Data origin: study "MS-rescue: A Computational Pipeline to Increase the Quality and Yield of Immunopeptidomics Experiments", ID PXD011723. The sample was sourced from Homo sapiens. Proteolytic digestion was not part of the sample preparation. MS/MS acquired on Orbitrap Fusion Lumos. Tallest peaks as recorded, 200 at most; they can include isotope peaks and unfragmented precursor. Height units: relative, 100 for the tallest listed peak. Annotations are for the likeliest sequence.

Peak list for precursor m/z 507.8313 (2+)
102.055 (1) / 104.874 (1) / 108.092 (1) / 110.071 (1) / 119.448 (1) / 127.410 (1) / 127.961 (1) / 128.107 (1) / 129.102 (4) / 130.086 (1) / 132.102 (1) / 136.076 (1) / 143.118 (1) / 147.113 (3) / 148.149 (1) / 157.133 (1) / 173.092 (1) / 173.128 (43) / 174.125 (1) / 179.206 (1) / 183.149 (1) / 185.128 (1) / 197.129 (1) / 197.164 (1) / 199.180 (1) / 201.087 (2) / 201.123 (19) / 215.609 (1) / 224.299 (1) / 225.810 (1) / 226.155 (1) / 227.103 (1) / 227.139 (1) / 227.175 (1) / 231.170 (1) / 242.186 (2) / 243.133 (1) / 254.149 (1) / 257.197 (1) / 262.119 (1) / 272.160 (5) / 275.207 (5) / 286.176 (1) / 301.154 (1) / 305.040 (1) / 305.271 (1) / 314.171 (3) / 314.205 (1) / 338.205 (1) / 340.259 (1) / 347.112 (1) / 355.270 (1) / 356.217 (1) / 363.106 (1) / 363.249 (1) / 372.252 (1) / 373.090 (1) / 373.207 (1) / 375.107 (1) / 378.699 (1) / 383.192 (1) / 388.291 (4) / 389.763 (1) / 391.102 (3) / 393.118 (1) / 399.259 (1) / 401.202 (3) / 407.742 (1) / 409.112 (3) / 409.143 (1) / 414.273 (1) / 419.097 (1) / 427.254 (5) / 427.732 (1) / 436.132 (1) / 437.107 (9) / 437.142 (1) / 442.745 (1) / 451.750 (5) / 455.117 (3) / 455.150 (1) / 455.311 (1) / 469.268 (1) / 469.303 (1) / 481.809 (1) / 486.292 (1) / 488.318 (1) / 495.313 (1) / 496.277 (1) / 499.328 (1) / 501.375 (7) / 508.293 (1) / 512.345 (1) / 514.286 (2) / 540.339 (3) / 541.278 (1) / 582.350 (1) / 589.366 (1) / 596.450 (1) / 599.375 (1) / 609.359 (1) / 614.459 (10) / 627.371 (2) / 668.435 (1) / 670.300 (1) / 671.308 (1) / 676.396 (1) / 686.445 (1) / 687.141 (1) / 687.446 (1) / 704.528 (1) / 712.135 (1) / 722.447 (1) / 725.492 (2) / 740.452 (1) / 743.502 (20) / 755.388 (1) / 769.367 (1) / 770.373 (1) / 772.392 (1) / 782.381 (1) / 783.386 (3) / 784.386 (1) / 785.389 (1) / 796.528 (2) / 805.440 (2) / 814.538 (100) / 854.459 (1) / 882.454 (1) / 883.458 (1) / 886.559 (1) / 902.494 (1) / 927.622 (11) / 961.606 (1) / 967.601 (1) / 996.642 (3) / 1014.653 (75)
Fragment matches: y1+ 147.113 | y2+ 275.207 | y3+ 388.291 | y4+ 501.375 | y5+ 614.459 | y6+ 743.502 | y6++ 372.252 | y7+ 814.538 | y8+ 927.622 | b2+ 201.123 | b3+ 272.160 | b4+ 401.202 | b5+ 514.286 | b6+ 627.371 | b7+ 740.452 | y1-H2O+ 129.102 | y1-NH3+ 130.086 | y2-H2O+ 257.197 | y6-H2O+ 725.492 | y6-H2O++ 363.249 | y7-H2O+ 796.528 | y7-NH3++ 399.259 | y8-H2O++ 455.311 | b3-H2O+ 254.149 | b4-H2O+ 383.192 | b5-H2O+ 496.277 | b6-H2O+ 609.359 | b7-H2O+ 722.447 | a2+ 173.128 | a4+ 373.207 | a5+ 486.292 | a6+ 599.375 | prec+ 1014.653 | LA-CO internal 157.133 | AE-CO internal 173.092 | LA internal 185.128 | IL-CO internal 199.180 | AE internal 201.087 | IL internal 227.175 | LK internal 242.186 | EI internal 243.133 | LAE internal 314.171 | EIL-H2O internal 338.205 | ILL internal 340.259 | LLK internal 355.270 | EIL internal 356.217 | LAEI internal 427.254 | EILL internal 469.303 | immonium E 102.055
Match: SLAEILLKK, 0.99
Modified residues: none
Chemical formula: C47H87N11O13
Theoretical neutral mass: 1013.6485 Da
Mass error: -0.4 ppm
Share of listed intensity explained: 85%
Order not fixed by the main ion series: none